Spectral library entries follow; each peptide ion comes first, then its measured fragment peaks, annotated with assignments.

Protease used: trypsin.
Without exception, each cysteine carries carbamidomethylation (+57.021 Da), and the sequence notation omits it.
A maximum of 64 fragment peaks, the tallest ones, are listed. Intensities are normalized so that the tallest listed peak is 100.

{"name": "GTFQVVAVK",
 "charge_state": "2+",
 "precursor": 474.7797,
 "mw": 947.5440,
 "x": [69.046, 70.066, 72.081, 74.061, 84.045, 84.081, 86.061, 86.097, 101.071, 113.071, 120.081, 129.102, 130.086, 131.081, 136.076, 141.065, 147.113, 159.076, 165.102, 171.113, 175.119, 177.103, 199.086, 199.181, 201.123, 205.097, 221.128, 228.134, 233.132, 244.108, 246.181, 248.139, 249.124, 259.107, 260.139, 270.181, 276.134, 288.135, 310.175, 313.205, 317.218, 323.171, 327.202, 355.139, 375.202, 381.212, 387.232, 395.745, 398.239, 416.287, 457.263, 465.778, 466.273, 497.308, 498.233, 515.273, 515.354, 545.308, 625.400, 626.388, 643.414, 722.383, 790.481, 800.388],
 "RelativeIntensity": [1.4, 3.5, 8.2, 4.8, 2.5, 5.1, 6.0, 15.0, 3.8, 11.9, 100.0, 14.3, 8.6, 26.6, 3.7, 3.7, 26.1, 18.7, 9.6, 2.5, 3.2, 1.3, 2.2, 2.3, 2.3, 3.1, 7.4, 2.2, 3.0, 1.3, 9.9, 1.3, 1.4, 2.7, 3.8, 7.6, 19.2, 10.9, 2.9, 2.6, 18.7, 2.5, 1.3, 1.5, 5.5, 3.1, 4.9, 9.7, 5.5, 16.2, 1.4, 5.0, 3.3, 1.3, 1.3, 1.6, 33.3, 5.6, 2.8, 11.4, 22.4, 2.3, 14.3, 1.4],
 "assignment": ["", "", "imm. V", "imm. T", "imm. Q-NH3", "imm. K-NH3", "", "", "imm. Q", "", "imm. F", "y1-H2O", "y1-NH3", "a2", "", "b2-H2O", "y1", "b2", "", "int. VA", "", "", "", "", "", "", "int. TF-CO", "int. QV", "", "", "y2", "int. FQ-CO", "int. TF", "", "", "int. VVA", "int. FQ", "b3-H2O", "", "", "y3", "", "int. QVV", "", "int. FQV", "", "y7-NH3++", "y7++", "int. QVVA", "y4", "", "parent-H2O++", "", "", "", "", "y5", "", "", "y6-NH3", "y6", "", "y7", ""]}
Reliability: 99%

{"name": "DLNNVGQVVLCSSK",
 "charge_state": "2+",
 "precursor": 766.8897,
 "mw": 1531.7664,
 "x": [110.072, 120.081, 129.102, 130.065, 130.086, 133.043, 136.076, 143.118, 147.113, 155.081, 157.134, 159.076, 159.091, 169.097, 171.113, 173.128, 175.119, 183.149, 185.128, 185.165, 186.123, 187.144, 197.128, 199.107, 199.181, 200.102, 200.139, 201.123, 205.096, 215.139, 227.175, 228.134, 229.093, 229.118, 235.107, 240.134, 244.165, 260.197, 283.142, 286.140, 321.175, 343.161, 457.204, 481.203, 556.273, 594.297, 595.291, 628.399, 693.359, 757.870, 786.420, 792.428, 920.468, 921.444, 940.552, 941.557, 946.453, 948.448, 960.463, 962.455, 977.509, 1076.573, 1091.535, 1188.597],
 "RelativeIntensity": [34.9, 72.6, 87.5, 19.8, 18.7, 15.7, 82.5, 22.2, 51.9, 13.4, 21.5, 11.0, 12.0, 7.1, 26.9, 17.5, 26.6, 12.2, 19.0, 13.8, 12.7, 12.8, 12.2, 15.8, 23.7, 6.9, 12.9, 41.5, 15.8, 23.4, 23.5, 15.6, 19.4, 23.4, 6.9, 12.8, 9.8, 10.7, 12.9, 13.0, 12.7, 12.4, 24.3, 28.7, 22.9, 36.1, 16.7, 16.8, 28.3, 11.3, 12.4, 22.2, 12.7, 41.2, 45.6, 46.9, 15.0, 33.8, 13.4, 7.0, 100.0, 11.9, 12.2, 16.3],
 "assignment": ["", "", "y1-H2O", "", "y1-NH3", "imm. C(cam)", "", "", "y1", "", "", "", "", "", "", "", "", "", "", "", "", "", "", "", "", "", "", "a2", "", "", "", "", "", "b2", "", "", "", "", "", "", "y3", "b3", "b4", "y4", "b5", "y5", "", "", "y6", "", "", "y7", "", "", "", "", "", "", "", "", "y9", "y10", "", ""]}
Reliability: 99%

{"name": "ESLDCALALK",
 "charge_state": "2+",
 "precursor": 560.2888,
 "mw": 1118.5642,
 "x": [84.045, 84.081, 86.097, 87.056, 88.040, 101.071, 102.055, 104.053, 110.072, 118.087, 120.081, 129.102, 130.065, 130.086, 136.076, 143.118, 147.113, 157.133, 159.076, 159.092, 169.133, 171.112, 171.149, 173.128, 175.119, 183.149, 185.128, 185.165, 186.123, 187.071, 187.144, 197.129, 199.071, 199.107, 199.143, 199.180, 200.139, 201.123, 213.160, 215.138, 217.081, 217.136, 218.150, 219.149, 221.128, 227.103, 227.175, 228.133, 233.165, 246.155, 249.159, 260.197, 312.155, 331.233, 382.942, 444.318, 510.272, 515.349, 633.343, 675.392, 719.384, 731.927, 790.412, 903.490],
 "RelativeIntensity": [9.3, 19.0, 100.0, 4.3, 6.2, 8.4, 12.3, 6.8, 7.2, 4.1, 34.5, 46.4, 3.9, 13.3, 37.8, 9.0, 26.8, 3.8, 6.1, 5.7, 2.3, 9.4, 6.2, 7.7, 10.0, 4.5, 4.1, 15.0, 9.3, 3.7, 10.8, 4.1, 3.9, 5.3, 2.4, 4.9, 4.6, 10.0, 7.5, 8.9, 4.2, 4.3, 6.1, 5.4, 13.2, 2.2, 2.1, 2.2, 2.3, 2.4, 2.3, 5.9, 3.7, 6.8, 2.1, 3.7, 6.7, 4.6, 2.2, 7.4, 2.1, 3.9, 10.7, 2.1],
 "assignment": ["imm. E-H2O", "imm. K-NH3", "imm. L/I", "", "imm. D", "", "a1", "", "", "", "", "y1-H2O", "", "y1-NH3", "", "", "y1", "", "", "", "", "", "", "", "", "", "", "", "", "", "", "", "b2-H2O", "", "", "", "", "", "", "", "b2", "", "", "", "", "", "", "", "", "", "", "y2", "b3-H2O", "y3", "", "y4", "", "y5", "", "y6", "", "", "y7", "y8"]}
Reliability: 99%

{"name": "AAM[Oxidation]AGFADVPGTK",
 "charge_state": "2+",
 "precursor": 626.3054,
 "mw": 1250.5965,
 "x": [101.071, 102.055, 104.053, 110.071, 120.080, 129.102, 130.086, 136.075, 143.081, 143.117, 147.112, 157.133, 169.133, 171.113, 171.148, 172.115, 173.128, 175.118, 183.112, 185.164, 187.144, 197.127, 199.144, 199.179, 200.138, 201.122, 204.134, 207.112, 215.138, 217.136, 219.079, 228.133, 235.143, 243.132, 244.166, 245.130, 248.160, 249.159, 263.138, 277.153, 290.115, 310.174, 351.201, 364.163, 372.156, 402.233, 486.200, 501.307, 548.251, 594.305, 617.286, 636.294, 687.367, 764.319, 771.877, 788.437, 807.394, 834.435, 891.453, 893.353, 894.370, 962.487, 963.479, 1006.440],
 "RelativeIntensity": [14.9, 14.4, 16.4, 36.4, 26.5, 98.7, 27.2, 100.0, 11.0, 18.2, 57.9, 15.0, 9.9, 11.9, 20.8, 14.2, 13.7, 25.3, 9.4, 16.2, 16.3, 10.1, 18.3, 17.6, 15.0, 15.6, 19.9, 9.7, 26.4, 78.6, 15.9, 10.0, 58.8, 13.1, 11.2, 39.0, 20.3, 13.4, 27.4, 13.8, 22.9, 10.5, 35.4, 9.2, 15.3, 73.9, 9.7, 11.0, 9.1, 10.6, 14.5, 46.4, 19.4, 20.6, 9.2, 9.8, 25.8, 11.2, 29.2, 15.5, 9.0, 24.1, 9.7, 31.1],
 "assignment": ["", "", "imm. M", "", "imm. F", "y1-H2O", "y1-NH3", "", "b2", "", "y1", "", "", "", "", "", "", "", "", "", "", "", "", "", "", "", "", "", "", "", "", "", "", "", "", "", "y2", "", "", "", "b3", "", "", "", "", "y4", "", "y5", "", "parent-CH4SO++", "", "", "y7", "", "", "", "", "y8", "y9", "", "", "y10", "", ""]}
Reliability: 99%

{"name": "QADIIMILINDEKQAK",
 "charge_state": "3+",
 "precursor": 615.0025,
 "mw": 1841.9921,
 "x": [129.102, 136.075, 143.118, 147.112, 155.081, 169.097, 169.133, 171.112, 172.108, 175.119, 183.149, 185.165, 199.180, 200.103, 201.123, 213.159, 217.137, 218.148, 227.175, 229.118, 233.165, 245.131, 261.156, 262.118, 297.119, 298.101, 342.201, 358.216, 383.192, 410.203, 411.186, 473.251, 474.301, 502.264, 523.288, 524.277, 529.795, 586.332, 589.377, 603.343, 608.999, 651.855, 654.326, 708.406, 708.898, 718.370, 722.335, 767.411, 786.335, 790.872, 793.380, 805.452, 815.391, 832.414, 880.494, 915.430, 918.531, 928.476, 945.499, 968.476, 1017.602, 1058.582, 1171.659, 1302.702],
 "RelativeIntensity": [59.6, 46.2, 21.0, 30.4, 20.9, 14.5, 13.7, 14.1, 19.1, 14.9, 14.5, 51.6, 41.3, 15.3, 39.1, 40.7, 51.2, 13.5, 25.1, 16.1, 50.2, 54.1, 20.8, 15.2, 15.5, 16.1, 19.3, 33.2, 52.1, 15.6, 31.2, 30.6, 15.9, 14.9, 28.9, 23.1, 30.5, 25.2, 21.5, 26.5, 20.0, 33.0, 57.4, 26.8, 15.6, 22.9, 13.9, 46.9, 32.4, 17.5, 20.1, 20.5, 18.9, 100.0, 22.7, 18.0, 21.1, 14.3, 81.6, 27.8, 29.9, 59.4, 19.4, 15.2],
 "assignment": ["y1-H2O", "", "", "y1", "", "", "", "", "a2", "", "", "", "int. II-CO", "b2", "y2-NH3", "", "int. IM-CO", "y2", "int. II", "int. DI", "", "int. IM", "", "", "b3-H2O", "b3-NH3", "int. DII", "int. IIM", "", "b4-H2O", "b4-NH3", "y8++", "y4", "", "b5-H2O", "", "y9++", "y10++", "", "y5", "parent-H2O+++", "y11++", "b6-H2O", "y12++", "", "y6", "", "b7-H2O", "", "", "", "", "y7-NH3", "y7", "b8-H2O", "", "", "y8-NH3", "y8", "", "", "y9", "y10", "y11"]}
Reliability: 99%